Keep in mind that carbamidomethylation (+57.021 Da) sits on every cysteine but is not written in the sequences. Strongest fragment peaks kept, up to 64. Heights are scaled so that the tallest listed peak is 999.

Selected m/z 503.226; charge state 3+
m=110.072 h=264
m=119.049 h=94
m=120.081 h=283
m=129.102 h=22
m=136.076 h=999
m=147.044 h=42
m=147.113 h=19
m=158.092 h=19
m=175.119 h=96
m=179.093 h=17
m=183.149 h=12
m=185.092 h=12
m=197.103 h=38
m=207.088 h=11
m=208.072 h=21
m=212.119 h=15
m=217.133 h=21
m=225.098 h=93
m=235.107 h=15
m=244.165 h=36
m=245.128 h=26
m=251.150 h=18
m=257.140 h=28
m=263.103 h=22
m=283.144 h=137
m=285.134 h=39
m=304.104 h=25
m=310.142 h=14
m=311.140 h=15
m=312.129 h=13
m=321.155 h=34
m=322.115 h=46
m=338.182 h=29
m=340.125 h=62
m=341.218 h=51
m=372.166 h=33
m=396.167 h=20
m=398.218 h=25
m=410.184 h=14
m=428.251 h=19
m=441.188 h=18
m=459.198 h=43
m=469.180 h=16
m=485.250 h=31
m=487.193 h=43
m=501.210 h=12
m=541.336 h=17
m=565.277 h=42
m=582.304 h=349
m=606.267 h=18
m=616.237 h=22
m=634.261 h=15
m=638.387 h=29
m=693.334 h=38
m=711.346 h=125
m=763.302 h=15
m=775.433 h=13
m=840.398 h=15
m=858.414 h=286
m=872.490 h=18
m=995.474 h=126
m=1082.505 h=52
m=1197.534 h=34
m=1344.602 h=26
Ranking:
1. YFDSHFEPFYR [0.99]
Molecular formula: C74H90N16O19
Calculated monoisotopic mass: 1506.6568 Da
Bond coverage: 10 of 10
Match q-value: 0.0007
Cleavage: one end was not made by the enzyme
Order not shown by the fragments: none
Identified fragments: y1 175.12; y2 338.18; y3 485.25; y4 582.30; y5 711.35; y6 858.41; y7 995.47; y8 1082.51; y9 1197.53; y10 1344.60; b2 311.14; y1-NH3 158.09; y2-NH3 321.16; y4-NH3 565.28; y5-H2O 693.33; y6-H2O 840.40; a2 283.14; internal SH-CO 197.10; internal SH-H2O 207.09; internal PF-CO 217.13; internal SH 225.10; internal FD-CO 235.11; internal PF 245.13; internal HF-CO 257.14; internal FD 263.10; internal HF 285.13; internal DSH-H2O 322.12; internal DSH 340.13; internal SHF 372.17; internal FDSH 487.19; internal SHFE 501.21; imm. H 110.07; imm. F 120.08; imm. Y 136.08

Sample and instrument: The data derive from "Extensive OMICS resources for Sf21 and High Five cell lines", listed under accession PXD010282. The study covers Spodoptera frugiperda and Trichoplusia ni. Experimental condition: strain: Sf21; material: cells; extract: tryptic peptides, high pH reversed-phase prefractionated; method: MaxQuant Andromeda peak list, HCD FTMS. The protease here was trypsin. Where isotope peaks gave a fragment's charge, it was converted to its singly charged m/z.